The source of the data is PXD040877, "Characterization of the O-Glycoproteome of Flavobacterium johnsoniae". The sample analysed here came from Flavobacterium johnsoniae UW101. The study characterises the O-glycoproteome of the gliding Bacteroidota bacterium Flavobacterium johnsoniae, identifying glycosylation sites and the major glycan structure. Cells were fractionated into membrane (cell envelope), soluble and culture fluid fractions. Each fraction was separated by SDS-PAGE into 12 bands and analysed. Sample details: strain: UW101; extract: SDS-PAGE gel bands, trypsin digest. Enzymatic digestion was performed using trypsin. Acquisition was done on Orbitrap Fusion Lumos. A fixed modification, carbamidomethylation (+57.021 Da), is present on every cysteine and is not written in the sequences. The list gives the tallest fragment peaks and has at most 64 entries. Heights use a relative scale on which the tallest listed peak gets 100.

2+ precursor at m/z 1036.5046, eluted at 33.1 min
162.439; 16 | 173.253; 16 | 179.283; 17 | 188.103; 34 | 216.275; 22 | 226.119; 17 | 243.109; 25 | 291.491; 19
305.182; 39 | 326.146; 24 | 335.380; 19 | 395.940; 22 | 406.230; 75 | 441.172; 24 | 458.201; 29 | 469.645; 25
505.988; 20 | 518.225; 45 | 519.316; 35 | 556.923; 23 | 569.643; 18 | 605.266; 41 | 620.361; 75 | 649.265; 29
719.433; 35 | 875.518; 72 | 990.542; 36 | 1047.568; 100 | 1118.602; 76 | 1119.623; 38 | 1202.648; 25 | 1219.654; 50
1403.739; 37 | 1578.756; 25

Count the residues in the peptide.
It contains 20 residues.

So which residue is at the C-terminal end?
Lysine, i.e. K.

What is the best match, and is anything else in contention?
NTQNFTM[Oxidation]TAGN[Deamidated]GVVTLTSAK (98%)

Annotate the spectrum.
a2 = 188.103, internal QN = 243.109, y3 = 305.182, b3-H2O = 326.146, y4 = 406.230, b4-NH3 = 441.172, b4 = 458.201, y5 = 519.316, b5 = 605.266, y6 = 620.361, y7 = 719.433, y9 = 875.518, y10 = 990.542, y11 = 1047.568, y12 = 1118.602, y13 = 1219.654, y15-CH4SO = 1403.739